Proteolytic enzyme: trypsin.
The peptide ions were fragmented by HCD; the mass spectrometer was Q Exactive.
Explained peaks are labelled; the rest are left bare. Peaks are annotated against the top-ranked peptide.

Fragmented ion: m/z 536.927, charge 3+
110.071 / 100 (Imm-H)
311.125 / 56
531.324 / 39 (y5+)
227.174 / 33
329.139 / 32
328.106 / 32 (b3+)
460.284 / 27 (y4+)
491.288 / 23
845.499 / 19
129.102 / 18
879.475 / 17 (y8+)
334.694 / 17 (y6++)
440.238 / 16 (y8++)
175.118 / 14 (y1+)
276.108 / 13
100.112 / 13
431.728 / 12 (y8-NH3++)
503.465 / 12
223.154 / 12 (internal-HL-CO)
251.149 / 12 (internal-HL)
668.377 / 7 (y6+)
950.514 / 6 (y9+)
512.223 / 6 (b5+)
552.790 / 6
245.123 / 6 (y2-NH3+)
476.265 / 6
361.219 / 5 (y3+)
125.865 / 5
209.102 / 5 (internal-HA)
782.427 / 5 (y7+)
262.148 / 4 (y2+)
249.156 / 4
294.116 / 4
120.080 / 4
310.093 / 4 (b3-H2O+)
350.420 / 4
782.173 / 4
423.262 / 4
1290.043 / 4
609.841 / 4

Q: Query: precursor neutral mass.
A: A neutral mass of 1607.759 Da follows from (m/z − 1.00728) × 3.

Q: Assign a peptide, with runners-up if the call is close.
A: SCHLAM[+15.9949]APNHAVVSR [99%]

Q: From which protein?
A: Lactotransferrin (LTF, P02788, Homo sapiens), residues 607 to 621.

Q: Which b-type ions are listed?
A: b3 and b5.